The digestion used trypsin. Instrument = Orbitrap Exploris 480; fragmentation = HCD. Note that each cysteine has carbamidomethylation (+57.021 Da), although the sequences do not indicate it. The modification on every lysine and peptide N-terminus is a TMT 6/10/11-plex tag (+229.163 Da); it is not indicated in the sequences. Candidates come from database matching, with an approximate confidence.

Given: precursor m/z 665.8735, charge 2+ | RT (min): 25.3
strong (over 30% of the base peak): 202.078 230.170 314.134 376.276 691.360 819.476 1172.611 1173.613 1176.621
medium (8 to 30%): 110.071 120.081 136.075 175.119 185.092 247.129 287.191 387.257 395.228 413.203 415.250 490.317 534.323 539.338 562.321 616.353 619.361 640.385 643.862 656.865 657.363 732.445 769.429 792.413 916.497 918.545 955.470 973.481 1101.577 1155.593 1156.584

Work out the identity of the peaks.
y1 = 376.28; y2 = 539.34; y3 = 640.39; y4 = 769.43; y5 = 916.50; b1 = 287.19; b2 = 415.25; b3 = 562.32; b4 = 691.36; b5 = 792.41; b6 = 955.47; a2 = 387.26; a3 = 534.32; parent-H2O^2 = 656.87; parent-NH3^2 = 657.36; immonium F = 120.08; immonium Y = 136.08; cleaved tag = 230.17

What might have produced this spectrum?
#1 GQFETYK | confident

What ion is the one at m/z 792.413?
The ion observed at m/z 792.413 is b5. It represents the first 5 residues (GQFET), charge 1+.

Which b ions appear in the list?
b1, b2, b3, b4, b5 and b6.